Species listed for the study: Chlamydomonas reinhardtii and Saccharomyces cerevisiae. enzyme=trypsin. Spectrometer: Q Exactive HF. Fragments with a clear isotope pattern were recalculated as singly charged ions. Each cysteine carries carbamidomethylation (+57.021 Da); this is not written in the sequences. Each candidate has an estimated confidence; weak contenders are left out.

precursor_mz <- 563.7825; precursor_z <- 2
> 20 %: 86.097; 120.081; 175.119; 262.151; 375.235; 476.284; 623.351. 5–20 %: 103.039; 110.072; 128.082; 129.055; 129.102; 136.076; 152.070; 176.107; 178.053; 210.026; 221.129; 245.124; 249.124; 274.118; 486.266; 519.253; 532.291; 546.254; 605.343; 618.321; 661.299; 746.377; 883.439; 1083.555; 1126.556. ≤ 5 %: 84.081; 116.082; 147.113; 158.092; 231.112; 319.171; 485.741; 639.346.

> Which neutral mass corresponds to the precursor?
1125.550 Da, where the mass equals 2 times (m/z − 1.00728).

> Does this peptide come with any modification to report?
Yes, it bears carbamylation on the N-terminus.

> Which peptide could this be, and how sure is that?
(+43.01)-LSHQVGEASR
Probability correct: 85%
Close rivals: nothing close

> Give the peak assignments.
immonium L/I at 86.097 | immonium H at 110.072 | a1 at 129.102 | y1-NH3 at 158.092 | y1 at 175.119 | y2-NH3 at 245.124 | y2 at 262.151 | y9 2+ at 485.741 | y5 at 519.253 | y6 at 618.321 | y7 at 746.377 | y8 at 883.439 | precursor at 1126.556

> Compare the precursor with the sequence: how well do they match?
With a calculated m/z of 563.7836, the error comes to -2.0 ppm.

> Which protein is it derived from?
Acetyl-CoA carboxylase (ACC1, Q00955, Saccharomyces cerevisiae), residues 2139 to 2148.